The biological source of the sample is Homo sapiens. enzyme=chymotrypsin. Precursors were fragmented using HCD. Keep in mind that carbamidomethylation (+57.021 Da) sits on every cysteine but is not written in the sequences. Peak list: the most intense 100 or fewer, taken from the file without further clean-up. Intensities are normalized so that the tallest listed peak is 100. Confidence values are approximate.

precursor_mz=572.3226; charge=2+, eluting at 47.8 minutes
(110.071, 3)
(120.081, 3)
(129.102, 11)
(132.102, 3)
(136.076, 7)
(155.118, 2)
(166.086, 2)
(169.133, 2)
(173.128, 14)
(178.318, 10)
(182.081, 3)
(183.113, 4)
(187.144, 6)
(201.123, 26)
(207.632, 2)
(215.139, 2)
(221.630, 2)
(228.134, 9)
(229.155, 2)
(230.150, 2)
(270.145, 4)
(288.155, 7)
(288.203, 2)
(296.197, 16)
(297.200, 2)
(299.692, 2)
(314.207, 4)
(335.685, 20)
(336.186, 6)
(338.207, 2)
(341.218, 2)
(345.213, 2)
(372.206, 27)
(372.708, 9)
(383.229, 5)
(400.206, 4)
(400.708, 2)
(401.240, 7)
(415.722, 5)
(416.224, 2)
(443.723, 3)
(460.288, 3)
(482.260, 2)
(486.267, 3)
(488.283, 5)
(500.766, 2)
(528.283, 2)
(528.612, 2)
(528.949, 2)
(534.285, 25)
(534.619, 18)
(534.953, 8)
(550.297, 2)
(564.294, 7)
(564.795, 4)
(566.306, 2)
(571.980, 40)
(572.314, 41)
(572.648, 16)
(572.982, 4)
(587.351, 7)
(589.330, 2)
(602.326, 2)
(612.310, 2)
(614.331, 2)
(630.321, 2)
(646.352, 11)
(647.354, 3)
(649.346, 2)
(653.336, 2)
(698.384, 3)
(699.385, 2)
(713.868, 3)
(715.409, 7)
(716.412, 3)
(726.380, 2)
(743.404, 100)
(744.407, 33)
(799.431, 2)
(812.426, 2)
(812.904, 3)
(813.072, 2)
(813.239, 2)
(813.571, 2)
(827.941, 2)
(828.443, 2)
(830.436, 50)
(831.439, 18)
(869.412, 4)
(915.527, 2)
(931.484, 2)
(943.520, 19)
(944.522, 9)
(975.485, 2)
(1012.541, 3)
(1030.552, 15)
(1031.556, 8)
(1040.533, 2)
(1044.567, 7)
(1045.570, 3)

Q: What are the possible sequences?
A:
#1 LSLSPGERATL [0.99]

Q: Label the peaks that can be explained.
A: y1 at 132.102; a2 at 173.128; b2-H2O at 183.113; b2 at 201.123; y2-H2O at 215.139; internal SLS-H2O at 270.145; internal SLS at 288.155; b3-H2O at 296.197; b3-H2O iso1 at 297.200; b3 at 314.207; y7 2+ at 372.206; y7 2+ iso1 at 372.708; b4-H2O at 383.229; b4 at 401.240; y8 2+ at 415.722; y8 2+ iso1 at 416.224; y4 at 460.288; y5 at 589.330; internal PGERAT at 612.310; y6 at 646.352; y6 iso1 at 647.354; y7-NH3 at 726.380; y7 at 743.404; y7 iso1 at 744.407; y8-H2O at 812.426; y8 at 830.436; y8 iso1 at 831.439; y9 at 943.520; y9 iso1 at 944.522; b10 at 1012.541; y10 at 1030.552; y10 iso1 at 1031.556

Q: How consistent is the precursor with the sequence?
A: The m/z should be 572.3220 in theory, so the error is +1.0 ppm.